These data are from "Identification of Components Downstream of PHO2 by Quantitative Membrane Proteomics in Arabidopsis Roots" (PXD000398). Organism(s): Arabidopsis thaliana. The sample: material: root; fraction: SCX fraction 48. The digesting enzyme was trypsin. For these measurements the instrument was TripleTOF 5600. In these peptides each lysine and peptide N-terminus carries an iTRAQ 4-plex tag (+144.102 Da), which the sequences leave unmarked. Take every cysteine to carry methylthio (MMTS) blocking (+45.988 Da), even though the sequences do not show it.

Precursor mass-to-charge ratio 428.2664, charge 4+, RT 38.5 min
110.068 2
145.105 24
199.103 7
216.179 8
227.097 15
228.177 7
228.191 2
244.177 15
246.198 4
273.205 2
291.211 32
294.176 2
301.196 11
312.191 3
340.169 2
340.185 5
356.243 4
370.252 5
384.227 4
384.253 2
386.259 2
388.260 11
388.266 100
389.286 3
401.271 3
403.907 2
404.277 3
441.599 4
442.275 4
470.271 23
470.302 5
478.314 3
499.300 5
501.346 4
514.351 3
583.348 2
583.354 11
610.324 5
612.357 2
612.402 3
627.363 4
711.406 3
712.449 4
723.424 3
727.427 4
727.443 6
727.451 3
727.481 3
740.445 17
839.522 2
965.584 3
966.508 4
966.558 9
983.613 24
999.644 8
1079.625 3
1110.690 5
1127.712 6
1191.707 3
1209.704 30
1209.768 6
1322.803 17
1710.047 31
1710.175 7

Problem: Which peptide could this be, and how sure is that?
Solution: VPEIQKPELPK
Certainty: confident, 99%

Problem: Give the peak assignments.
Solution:
ion	m/z
a1	216.179
b1	244.177
y1-H2O	273.205
y1	291.211
internal PEI	340.185
y2	388.266
a3	442.275
b3	470.271
internal KPE	499.300
y3	501.346
b4	583.354
b5	711.406
y5	727.451
internal PEIQK	740.445
b6-H2O	965.584
b6	983.613
y6	999.644
y7-NH3	1110.690
y7	1127.712
b8-H2O	1191.707
b8	1209.704
b9	1322.803
parent	1710.047

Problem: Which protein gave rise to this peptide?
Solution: Protein PELPK1 (PELPK1, Q9LXB8), residues 136 to 146; number of other genes with the same peptide: 1.

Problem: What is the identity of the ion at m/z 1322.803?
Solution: m/z: 1322.803 | Ion: b9 | Description: the first 9 residues (VPEIQKPEL), charge 1+

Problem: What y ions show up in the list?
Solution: y1, y2, y3, y5, y6 and y7.